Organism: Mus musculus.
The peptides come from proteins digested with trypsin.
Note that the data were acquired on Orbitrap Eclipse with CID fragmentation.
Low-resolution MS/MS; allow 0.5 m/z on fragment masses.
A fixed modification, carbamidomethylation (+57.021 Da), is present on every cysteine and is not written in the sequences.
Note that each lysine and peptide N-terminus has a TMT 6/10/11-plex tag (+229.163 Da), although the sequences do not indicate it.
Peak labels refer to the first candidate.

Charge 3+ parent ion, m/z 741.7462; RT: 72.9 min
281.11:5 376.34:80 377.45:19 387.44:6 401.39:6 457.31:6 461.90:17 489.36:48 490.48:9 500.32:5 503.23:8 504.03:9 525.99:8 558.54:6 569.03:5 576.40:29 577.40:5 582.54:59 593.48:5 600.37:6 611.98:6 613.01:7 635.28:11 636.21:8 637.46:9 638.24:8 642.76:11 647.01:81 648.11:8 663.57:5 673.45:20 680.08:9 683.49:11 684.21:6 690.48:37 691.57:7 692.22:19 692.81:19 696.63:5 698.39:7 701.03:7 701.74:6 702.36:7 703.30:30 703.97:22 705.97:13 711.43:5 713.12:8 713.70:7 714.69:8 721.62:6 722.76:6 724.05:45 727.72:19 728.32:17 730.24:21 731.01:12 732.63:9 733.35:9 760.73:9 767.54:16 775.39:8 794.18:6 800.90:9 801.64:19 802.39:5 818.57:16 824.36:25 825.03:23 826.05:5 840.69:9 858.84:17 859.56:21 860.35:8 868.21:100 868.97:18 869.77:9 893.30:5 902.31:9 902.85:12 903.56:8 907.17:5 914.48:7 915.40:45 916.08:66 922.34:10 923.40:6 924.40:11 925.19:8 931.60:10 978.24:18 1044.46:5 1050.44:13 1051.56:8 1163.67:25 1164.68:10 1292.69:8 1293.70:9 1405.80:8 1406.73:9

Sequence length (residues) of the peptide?
15 residues in total.

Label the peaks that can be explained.
376.34 → y1 +K
489.36 → y2 +I
576.40 → y3 +S
690.48 → y4 +N
818.57 → y5 +Q
931.60 → y6 +L
1050.44 → b7
525.99 → b7 2+
1163.67 → b8 +I
582.54 → b8 2+
1292.69 → b9 +E
647.01 → b9 2+
1405.80 → b10 +L
703.30 → b10 2+
767.54 → b11 2+ +Q
824.36 → b12 2+ +N
868.21 → b13 2+ +S
673.45 → y4-NH3
775.39 → b5-H2O
924.40 → b14 2+ or y14 2+
377.45 → y1 13C
490.48 → y2 13C
577.40 → y3 13C
691.57 → y4 13C
1051.56 → b7 13C
1164.68 → b8 13C

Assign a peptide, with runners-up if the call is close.
- FSSELEQIELQNSIK	almost certain

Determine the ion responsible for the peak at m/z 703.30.
At m/z 703.30 the ion is b10 2+, which denotes the first 10 residues (FSSELEQIEL), charge 2+.

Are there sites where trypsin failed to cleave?
It has none.

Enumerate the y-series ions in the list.
y1, y2, y3, y4, y5 and y6.